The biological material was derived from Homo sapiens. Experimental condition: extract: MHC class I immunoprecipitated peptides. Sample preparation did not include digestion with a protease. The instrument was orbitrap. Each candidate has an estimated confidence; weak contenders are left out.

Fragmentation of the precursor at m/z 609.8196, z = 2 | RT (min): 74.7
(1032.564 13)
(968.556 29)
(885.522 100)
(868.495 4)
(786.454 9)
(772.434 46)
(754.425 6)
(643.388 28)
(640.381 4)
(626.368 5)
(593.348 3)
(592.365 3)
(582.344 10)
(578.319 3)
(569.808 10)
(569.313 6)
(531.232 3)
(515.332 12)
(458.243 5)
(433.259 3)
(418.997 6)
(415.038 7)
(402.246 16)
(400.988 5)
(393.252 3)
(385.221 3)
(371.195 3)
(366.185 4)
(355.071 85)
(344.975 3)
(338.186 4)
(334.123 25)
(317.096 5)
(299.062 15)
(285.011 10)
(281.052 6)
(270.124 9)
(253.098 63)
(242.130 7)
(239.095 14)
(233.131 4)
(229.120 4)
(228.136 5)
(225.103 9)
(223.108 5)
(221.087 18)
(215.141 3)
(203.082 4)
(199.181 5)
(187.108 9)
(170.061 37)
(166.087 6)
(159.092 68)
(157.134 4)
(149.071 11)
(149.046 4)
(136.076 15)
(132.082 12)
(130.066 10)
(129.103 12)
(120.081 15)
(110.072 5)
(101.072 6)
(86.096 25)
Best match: WM[Oxidation]LEQLRQV (very strong, 99%)
Elemental formula: C54H87N15O15S
Mass error: +1.6 ppm
Taxon: Homo sapiens
Measured neutral mass: 1217.625 Da
Residues whose order the peaks leave open: R7-V9
Marked peaks:
ion	m/z
immonium L/I	86.096
immonium Q	101.072
immonium W	159.092
y2-H2O	228.136
y2-NH3	229.120
b2-CH4SO	270.124
b2	334.123
internal LEQ	371.195
y3-NH3	385.221
y3	402.246
y4	515.332
y5-NH3	626.368
y5	643.388
y6-H2O	754.425
y6	772.434
y7-NH3	868.495
y7	885.522
y8-CH4SO	968.556
y8	1032.564